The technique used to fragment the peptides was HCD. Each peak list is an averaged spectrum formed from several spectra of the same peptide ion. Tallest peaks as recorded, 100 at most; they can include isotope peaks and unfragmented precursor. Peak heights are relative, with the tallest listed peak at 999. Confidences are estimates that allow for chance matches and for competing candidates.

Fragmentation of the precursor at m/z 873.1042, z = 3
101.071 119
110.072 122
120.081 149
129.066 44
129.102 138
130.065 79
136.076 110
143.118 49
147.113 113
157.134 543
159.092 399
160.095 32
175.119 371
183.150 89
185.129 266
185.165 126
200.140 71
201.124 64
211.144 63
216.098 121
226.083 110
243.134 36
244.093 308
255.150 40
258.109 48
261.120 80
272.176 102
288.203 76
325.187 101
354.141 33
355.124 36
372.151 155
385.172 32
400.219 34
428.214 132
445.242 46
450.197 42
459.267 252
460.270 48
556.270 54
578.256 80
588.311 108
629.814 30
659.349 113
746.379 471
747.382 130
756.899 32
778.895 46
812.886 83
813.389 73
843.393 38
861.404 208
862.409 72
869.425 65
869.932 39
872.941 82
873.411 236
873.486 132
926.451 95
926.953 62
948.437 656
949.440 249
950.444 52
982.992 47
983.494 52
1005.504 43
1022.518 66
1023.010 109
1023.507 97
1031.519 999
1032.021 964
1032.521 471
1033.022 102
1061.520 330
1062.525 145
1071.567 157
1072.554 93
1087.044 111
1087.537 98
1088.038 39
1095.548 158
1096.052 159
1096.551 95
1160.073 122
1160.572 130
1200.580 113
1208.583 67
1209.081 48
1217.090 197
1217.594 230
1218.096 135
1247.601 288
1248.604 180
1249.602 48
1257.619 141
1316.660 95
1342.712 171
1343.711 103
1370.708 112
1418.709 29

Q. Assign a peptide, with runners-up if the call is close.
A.
1) AINEQPLNLGQGIWLSDSAEGNLR plus a sodium ion in place of a proton (+21.982 Da), site not determined | 0.99

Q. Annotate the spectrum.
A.
ion	m/z
Imm-Q	101.07
a2	157.13
Imm-W	159.09
Imm-W iso1	160.10
y1	175.12
PL-CO internal	183.15
b2	185.13
LS internal	201.12
PL internal	211.14
AEG internal	258.11
y2	288.20
PLN internal	325.19
AEGN internal	372.15
b4	450.20
y4	459.27
y4 iso1	460.27
b5	578.26
y5	588.31
y6	659.35
y7	746.38
y7 iso1	747.38
y8-H2O	843.39
y8	861.40
y8 iso1	862.41
y9	948.44
y9 iso1	949.44
y9 iso2	950.44
y10	1061.52
y10 iso1	1062.53
y21++	1160.07
y21++ iso1	1160.57
y22-NH3++	1208.58
y22-NH3++ iso1	1209.08
y22++	1217.09
y22++ iso1	1217.59
y22++ iso2	1218.10
y11	1247.60
y11 iso1	1248.60
y11 iso2	1249.60
b12	1257.62
a13	1342.71
a13 iso1	1343.71
b13	1370.71